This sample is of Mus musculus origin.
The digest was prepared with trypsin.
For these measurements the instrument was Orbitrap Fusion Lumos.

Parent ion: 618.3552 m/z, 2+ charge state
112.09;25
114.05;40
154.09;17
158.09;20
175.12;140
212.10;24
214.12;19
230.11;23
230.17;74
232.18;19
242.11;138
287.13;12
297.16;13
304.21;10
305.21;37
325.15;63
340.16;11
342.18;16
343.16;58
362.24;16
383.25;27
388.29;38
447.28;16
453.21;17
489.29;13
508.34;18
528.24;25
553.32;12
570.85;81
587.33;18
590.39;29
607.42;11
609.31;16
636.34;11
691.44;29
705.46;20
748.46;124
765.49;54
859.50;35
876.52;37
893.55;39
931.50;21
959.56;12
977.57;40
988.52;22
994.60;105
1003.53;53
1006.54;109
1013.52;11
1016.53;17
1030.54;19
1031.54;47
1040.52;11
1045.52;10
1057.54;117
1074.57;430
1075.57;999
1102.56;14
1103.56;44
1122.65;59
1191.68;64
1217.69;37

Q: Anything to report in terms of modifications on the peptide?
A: Yes. To be listed: acetylation on the N-terminus and a TMTpro tag on K7.

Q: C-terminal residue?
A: The residue is arginine (R).

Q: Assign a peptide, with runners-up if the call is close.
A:
#1 (+42.01)-AQTQGTK(+304.21)R (0.99)

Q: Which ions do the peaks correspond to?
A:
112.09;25 immonium R-NH3
114.05;40 b1
154.09;17 none
158.09;20 y1-NH3
175.12;140 y1
212.10;24 none
214.12;19 a2
230.11;23 none
230.17;74 none
232.18;19 none
242.11;138 b2
287.13;12 TQG internal
297.16;13 none
304.21;10 none
305.21;37 tag ion
325.15;63 b3-H2O
340.16;11 none
342.18;16 none
343.16;58 b3
362.24;16 none
383.25;27 y4^2
388.29;38 none
447.28;16 y5^2
453.21;17 b4-H2O
489.29;13 y6-NH3^2
508.34;18 none
528.24;25 b5
553.32;12 y7-NH3^2
570.85;81 none
587.33;18 none
590.39;29 y2-NH3
607.42;11 y2
609.31;16 none
636.34;11 none
691.44;29 y3-NH3
705.46;20 none
748.46;124 y4-NH3
765.49;54 y4
859.50;35 none
876.52;37 y5-NH3
893.55;39 y5
931.50;21 none
959.56;12 none
977.57;40 y6-NH3
988.52;22 none
994.60;105 y6
1003.53;53 none
1006.54;109 none
1013.52;11 none
1016.53;17 none
1030.54;19 none
1031.54;47 none
1040.52;11 none
1045.52;10 none
1057.54;117 none
1074.57;430 none
1075.57;999 none
1102.56;14 none
1103.56;44 none
1122.65;59 y7
1191.68;64 none
1217.69;37 none